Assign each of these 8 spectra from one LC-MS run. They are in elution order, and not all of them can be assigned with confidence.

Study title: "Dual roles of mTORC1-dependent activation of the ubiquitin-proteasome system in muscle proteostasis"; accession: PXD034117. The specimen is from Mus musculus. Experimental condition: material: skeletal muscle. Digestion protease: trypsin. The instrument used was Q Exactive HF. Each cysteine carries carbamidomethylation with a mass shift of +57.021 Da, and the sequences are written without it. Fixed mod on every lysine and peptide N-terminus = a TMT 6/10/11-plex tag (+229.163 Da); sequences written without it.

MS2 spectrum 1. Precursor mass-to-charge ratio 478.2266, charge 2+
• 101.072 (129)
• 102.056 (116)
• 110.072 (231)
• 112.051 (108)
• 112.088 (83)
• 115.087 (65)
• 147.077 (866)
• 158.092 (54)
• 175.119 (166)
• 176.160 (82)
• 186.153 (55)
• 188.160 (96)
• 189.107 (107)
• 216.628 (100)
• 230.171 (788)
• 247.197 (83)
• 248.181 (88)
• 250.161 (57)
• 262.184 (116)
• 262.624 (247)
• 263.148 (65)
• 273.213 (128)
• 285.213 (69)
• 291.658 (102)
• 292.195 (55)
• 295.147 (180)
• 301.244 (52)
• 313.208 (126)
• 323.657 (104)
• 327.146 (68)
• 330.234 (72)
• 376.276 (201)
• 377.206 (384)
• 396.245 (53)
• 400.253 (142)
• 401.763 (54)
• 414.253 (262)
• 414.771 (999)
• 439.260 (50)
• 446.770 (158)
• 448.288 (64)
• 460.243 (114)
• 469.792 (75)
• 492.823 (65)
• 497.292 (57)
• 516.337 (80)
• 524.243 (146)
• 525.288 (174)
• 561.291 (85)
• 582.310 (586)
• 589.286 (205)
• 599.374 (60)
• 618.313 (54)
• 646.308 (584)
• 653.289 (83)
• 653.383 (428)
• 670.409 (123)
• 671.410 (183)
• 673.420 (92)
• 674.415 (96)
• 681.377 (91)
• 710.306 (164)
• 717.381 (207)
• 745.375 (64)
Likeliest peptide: no reliable match

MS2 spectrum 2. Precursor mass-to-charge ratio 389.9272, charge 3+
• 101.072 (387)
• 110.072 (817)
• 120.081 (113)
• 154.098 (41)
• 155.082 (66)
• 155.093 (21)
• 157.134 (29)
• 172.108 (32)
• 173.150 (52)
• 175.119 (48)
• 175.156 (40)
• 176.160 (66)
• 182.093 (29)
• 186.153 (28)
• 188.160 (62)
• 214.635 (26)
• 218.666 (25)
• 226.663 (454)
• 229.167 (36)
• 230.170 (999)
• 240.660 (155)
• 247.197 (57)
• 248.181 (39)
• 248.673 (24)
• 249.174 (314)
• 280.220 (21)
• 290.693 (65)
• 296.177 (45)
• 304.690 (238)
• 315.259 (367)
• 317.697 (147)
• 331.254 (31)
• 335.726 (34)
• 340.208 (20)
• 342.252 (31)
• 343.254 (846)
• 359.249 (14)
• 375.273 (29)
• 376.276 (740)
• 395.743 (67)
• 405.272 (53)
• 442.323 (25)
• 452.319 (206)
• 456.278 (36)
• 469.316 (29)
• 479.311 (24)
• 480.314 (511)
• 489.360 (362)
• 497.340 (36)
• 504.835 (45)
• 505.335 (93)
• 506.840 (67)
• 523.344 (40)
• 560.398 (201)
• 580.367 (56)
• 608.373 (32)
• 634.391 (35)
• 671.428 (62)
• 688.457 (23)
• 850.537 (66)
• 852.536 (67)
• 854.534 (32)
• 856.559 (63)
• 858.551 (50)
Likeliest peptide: not identified

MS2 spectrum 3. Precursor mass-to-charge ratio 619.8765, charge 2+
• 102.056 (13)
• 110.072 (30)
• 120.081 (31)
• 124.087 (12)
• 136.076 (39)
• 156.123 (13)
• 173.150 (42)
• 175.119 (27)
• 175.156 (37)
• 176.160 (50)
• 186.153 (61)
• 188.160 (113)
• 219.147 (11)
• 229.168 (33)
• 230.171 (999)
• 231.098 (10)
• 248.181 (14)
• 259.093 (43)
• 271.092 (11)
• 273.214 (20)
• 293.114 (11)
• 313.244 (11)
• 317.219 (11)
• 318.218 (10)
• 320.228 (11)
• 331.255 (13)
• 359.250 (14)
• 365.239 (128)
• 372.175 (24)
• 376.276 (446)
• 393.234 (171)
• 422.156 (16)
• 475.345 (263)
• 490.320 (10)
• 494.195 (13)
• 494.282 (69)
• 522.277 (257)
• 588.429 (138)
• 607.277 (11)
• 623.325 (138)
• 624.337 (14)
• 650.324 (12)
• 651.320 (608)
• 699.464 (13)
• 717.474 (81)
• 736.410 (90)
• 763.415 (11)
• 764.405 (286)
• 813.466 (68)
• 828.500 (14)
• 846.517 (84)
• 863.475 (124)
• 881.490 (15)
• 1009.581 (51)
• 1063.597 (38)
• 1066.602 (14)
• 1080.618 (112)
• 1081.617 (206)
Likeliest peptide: none found

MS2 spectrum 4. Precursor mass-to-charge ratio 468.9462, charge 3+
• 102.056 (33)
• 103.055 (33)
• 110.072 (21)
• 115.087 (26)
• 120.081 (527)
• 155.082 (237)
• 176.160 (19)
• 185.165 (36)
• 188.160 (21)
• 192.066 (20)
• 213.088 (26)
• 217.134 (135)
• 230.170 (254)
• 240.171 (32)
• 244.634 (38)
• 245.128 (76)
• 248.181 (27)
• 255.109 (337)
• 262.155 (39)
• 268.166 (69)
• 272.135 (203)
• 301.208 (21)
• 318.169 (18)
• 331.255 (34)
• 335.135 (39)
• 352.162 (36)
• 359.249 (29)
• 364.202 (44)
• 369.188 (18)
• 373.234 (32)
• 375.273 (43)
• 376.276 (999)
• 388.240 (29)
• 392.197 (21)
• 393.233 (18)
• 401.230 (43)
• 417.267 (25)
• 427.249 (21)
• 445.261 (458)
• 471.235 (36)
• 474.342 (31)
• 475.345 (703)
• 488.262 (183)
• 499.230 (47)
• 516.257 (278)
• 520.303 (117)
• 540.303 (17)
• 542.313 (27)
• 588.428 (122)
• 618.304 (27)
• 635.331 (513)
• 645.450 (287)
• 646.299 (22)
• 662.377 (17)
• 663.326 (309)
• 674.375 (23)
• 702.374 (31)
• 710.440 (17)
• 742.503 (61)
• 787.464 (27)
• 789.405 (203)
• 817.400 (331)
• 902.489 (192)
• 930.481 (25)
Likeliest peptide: AAQDSDLVK - 45%
Peak annotations: 376.276 is y1, 475.345 is y2, 588.428 is y3, 301.208 is b1, 930.481 is b7, 359.249 is y1-NH3, 230.170 is tag ion

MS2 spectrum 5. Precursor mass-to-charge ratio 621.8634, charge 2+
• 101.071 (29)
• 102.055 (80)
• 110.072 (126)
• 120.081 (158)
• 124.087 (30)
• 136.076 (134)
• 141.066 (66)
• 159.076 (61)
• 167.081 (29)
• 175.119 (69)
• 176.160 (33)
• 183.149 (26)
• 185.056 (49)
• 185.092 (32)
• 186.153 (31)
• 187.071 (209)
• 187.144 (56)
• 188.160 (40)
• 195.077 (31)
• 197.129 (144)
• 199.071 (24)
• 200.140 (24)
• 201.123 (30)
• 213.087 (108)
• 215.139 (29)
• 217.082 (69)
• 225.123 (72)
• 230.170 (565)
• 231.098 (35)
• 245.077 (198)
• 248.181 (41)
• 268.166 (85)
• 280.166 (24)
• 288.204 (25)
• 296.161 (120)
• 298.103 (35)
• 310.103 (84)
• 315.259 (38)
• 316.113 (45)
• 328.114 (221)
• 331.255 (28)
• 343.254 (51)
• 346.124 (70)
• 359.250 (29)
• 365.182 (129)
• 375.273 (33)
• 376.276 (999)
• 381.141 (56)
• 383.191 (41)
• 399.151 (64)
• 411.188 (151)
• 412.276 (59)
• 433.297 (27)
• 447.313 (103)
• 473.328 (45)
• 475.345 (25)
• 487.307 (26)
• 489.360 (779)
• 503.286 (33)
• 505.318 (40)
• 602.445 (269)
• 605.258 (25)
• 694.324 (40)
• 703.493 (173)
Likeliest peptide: unidentified

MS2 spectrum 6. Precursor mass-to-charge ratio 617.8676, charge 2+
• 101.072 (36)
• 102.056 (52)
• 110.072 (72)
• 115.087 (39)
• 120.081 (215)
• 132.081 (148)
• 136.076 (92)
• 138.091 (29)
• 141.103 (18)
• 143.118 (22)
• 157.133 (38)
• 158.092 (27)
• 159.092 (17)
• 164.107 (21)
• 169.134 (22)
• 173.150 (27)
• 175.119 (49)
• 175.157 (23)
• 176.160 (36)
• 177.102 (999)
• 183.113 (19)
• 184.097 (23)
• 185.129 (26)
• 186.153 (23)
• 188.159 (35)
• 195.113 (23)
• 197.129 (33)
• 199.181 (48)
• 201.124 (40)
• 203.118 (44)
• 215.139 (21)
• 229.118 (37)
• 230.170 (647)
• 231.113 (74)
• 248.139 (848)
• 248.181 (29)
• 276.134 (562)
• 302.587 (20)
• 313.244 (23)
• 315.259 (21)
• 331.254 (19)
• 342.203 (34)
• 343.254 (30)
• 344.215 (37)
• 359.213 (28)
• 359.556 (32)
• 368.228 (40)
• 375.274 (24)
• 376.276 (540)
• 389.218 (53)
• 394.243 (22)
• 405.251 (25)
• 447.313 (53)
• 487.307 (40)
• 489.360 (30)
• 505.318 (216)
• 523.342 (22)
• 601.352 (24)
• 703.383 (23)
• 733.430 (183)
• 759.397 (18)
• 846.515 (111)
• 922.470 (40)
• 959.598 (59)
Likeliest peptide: unassigned

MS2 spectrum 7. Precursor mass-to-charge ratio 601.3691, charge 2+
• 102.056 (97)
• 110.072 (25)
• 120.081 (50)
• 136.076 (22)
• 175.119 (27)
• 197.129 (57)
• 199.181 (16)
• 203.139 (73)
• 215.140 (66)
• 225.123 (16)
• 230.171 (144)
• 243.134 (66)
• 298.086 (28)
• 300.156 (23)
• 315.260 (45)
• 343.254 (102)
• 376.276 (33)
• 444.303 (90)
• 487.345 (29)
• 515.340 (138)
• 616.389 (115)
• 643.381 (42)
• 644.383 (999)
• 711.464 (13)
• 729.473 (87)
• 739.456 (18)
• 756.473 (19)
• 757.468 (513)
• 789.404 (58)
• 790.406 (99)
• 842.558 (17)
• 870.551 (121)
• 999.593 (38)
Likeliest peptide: no peptide assigned

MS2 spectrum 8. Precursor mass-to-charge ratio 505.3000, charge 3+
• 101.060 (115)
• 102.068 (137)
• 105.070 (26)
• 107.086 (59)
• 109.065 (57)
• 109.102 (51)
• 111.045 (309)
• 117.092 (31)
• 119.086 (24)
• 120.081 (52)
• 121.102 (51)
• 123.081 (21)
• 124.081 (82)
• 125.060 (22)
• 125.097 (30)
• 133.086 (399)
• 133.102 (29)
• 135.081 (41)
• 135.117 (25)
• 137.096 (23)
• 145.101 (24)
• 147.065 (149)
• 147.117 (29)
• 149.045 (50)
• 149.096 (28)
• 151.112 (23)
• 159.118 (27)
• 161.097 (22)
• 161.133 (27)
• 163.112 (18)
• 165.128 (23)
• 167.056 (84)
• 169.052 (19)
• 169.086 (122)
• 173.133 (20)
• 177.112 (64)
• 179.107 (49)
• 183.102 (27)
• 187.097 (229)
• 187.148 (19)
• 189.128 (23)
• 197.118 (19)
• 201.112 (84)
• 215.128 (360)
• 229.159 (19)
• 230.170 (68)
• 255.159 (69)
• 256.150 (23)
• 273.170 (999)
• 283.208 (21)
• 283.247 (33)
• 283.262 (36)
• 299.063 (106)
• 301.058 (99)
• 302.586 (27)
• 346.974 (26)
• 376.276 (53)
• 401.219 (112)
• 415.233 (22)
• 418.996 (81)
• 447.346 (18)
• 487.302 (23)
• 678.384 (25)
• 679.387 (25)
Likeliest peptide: unidentified